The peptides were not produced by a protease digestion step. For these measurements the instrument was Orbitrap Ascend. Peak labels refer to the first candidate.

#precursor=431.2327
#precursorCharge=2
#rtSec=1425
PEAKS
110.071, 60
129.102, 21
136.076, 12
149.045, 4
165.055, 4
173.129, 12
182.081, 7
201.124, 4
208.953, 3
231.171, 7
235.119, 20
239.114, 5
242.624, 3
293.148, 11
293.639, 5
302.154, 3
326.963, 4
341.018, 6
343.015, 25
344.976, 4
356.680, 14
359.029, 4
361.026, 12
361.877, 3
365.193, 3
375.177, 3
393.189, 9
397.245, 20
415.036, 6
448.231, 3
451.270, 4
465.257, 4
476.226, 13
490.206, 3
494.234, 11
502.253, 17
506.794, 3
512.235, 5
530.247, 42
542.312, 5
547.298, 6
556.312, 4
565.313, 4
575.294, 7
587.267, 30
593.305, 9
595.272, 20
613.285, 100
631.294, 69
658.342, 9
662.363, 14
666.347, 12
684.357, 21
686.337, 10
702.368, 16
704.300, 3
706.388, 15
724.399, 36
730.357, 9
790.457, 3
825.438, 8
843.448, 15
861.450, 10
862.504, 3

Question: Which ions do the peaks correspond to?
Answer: 231.171 -> y_2; 724.399 -> y_7; 235.119 -> b_2; 393.189 -> b_4; 530.247 -> b_5; 631.294 -> b_6; 730.357 -> b_7; 451.270 -> y_4-H2O; 706.388 -> y_7-H2O; 375.177 -> b_4-H2O; 512.235 -> b_5-H2O; 613.285 -> b_6-H2O; 356.680 -> b_7-H2O++; 365.193 -> a_4; 502.253 -> a_5; 702.368 -> a_7; 173.129 -> int(TV-CO); 201.124 -> int(TV); 239.114 -> int(TH); 494.234 -> int(PGTHT); 593.305 -> int(PGTHTV); 110.071 -> immonium H

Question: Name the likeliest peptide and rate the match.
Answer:
* HPGTHTVL (0.99)
Another precursor seems to contribute: AKAGHPPAL/2 at m/z 431.25, with 397.245 -> y_4; 465.257 -> b_5; 662.363 -> y_7; 790.457 -> y_8